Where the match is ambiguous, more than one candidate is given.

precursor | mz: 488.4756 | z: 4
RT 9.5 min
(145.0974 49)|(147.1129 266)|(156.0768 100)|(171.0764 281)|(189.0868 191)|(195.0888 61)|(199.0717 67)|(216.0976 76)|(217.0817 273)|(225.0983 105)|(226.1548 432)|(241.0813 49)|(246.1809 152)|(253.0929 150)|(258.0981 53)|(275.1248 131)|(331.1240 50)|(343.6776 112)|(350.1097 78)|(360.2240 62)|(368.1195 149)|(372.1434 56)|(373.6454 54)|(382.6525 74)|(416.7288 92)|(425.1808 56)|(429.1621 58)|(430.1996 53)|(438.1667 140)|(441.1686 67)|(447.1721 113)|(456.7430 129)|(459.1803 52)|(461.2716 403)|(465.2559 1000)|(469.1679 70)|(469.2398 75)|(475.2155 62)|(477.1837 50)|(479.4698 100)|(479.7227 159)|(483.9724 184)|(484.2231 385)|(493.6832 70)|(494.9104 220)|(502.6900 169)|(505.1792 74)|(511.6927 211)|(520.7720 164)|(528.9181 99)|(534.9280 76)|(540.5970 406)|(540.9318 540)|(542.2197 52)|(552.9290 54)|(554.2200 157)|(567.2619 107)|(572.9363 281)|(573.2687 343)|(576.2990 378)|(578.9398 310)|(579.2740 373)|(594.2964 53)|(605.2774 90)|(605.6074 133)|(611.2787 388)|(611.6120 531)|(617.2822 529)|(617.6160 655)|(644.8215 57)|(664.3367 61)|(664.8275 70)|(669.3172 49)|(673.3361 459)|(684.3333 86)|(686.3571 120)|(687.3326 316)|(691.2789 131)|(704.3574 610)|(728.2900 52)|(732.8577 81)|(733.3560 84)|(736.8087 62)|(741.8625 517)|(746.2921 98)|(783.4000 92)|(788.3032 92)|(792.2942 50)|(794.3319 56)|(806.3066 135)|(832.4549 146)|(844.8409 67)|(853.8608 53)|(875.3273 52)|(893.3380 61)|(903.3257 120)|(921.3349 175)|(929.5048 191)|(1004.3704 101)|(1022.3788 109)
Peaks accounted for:
147.1129 → y1
246.1809 → y2
360.2240 → y3
461.2716 → y4
576.2990 → y5
704.3574 → y6
832.4549 → y7
416.7288 → y7^2+
929.5048 → y8
465.2559 → y8^2+
594.2964 → y10^2+
644.8215 → y11^2+
673.3361 → y12^2+
741.8625 → y13^2+
494.9104 → y13^3+
540.5970 → y14^3+
578.9398 → y15^3+
617.2822 → y16^3+
217.0817 → b2
469.1679 → b4
382.6525 → b7^2+
893.3380 → b8
447.1721 → b8^2+
1022.3788 → b9
511.6927 → b9^2+
687.3326 → y6-NH3
343.6776 → y6-H2O^2+
456.7430 → y8-NH3^2+
520.7720 → y9-H2O^2+
732.8577 → y13-H2O^2+
733.3560 → y13-NH3^2+
199.0717 → b2-H2O
746.2921 → b7-H2O
373.6454 → b7-H2O^2+
875.3273 → b8-H2O
438.1667 → b8-H2O^2+
1004.3704 → b9-H2O
502.6900 → b9-H2O^2+
736.8087 → b13-H2O^2+
844.8409 → b15-NH3^2+
189.0868 → a2
483.9724 → p-H2O^4+
484.2231 → p-NH3^4+
195.0888 → HG internal
216.0976 → TN internal
225.0983 → DH-CO internal
226.1548 → PK internal
253.0929 → DH internal
275.1248 → HH internal
331.1240 → DTN internal
368.1195 → DDH internal
425.1808 → HGTE internal
459.1803 → QDTN internal
469.2398 → PKQD internal
505.1792 → DDHH internal
684.3333 → PKQDTN internal
540.9318 → y14^3+ isotope
579.2740 → y15^3+ isotope
617.6160 → y16^3+ isotope
Sequence: TDDHHGTEEPKQDTNVK
Estimated confidence: 0.99
Elemental formula: C79H123N25O33; Theoretical neutral mass: 1949.8715 Da; Precursor error: +0.9 ppm; Matched intensity: 72%; Backbone bonds with an ion: 16 of 16; Measured neutral mass: 1949.873 Da; Residues the ladder does not order: none

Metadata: Sample origin: Homo sapiens. The proteins were cleaved with trypsin. Fragmentation type: HCD.